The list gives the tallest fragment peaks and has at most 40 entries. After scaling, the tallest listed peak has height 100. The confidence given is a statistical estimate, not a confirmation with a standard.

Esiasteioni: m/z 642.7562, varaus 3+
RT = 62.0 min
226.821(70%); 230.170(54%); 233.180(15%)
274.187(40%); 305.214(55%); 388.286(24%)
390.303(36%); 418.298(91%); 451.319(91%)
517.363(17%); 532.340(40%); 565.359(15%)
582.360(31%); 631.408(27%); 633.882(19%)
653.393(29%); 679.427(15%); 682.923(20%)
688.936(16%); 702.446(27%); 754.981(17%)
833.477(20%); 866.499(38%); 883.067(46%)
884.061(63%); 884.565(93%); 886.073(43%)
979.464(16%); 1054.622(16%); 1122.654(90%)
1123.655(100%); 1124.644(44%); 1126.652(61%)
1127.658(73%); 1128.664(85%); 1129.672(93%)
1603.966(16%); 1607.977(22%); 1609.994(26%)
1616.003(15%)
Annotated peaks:
- 451.32: y1 +K[+304.2071]
- 679.43: y3 +EV
- 754.98: y9^2
- 418.30: b1 +[+304.2071]-I
- 517.36: b2 +V
- 688.94: b8^2
- 390.30: a1
- 305.21: whole tag
ID: [+304.2071]-IVAAGK[+304.2071]VEVK[+304.2071]
Chance of being right: 0.99
Mods: a TMTpro tag on the N-terminus, a TMTpro tag on K6 and a TMTpro tag on K10 | Theoretical neutral mass: 1925.2495 Da | Backbone bonds with an ion: 5 of 9 | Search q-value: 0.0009 | Protein: Dihydrolipoyl dehydrogenase (lpdA, Q6MJP0) | Protein positions: 119-128 | Protein's organism: Bdellovibrio bacteriovorus | Observed mass: 1925.247 Da | Order not fixed by the main ion series: A3-V7

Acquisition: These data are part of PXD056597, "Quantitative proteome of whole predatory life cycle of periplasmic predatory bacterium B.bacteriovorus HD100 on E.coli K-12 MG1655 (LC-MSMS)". The sample comes from Bdellovibrio bacteriovorus HD100. Experimental condition: strain: HD100 and K-12 MG1655; material: cell pellet; genotype: wild type; medium: Ca/HEPES buffer. The sample was digested using trypsin. Instrument: Orbitrap Fusion Lumos.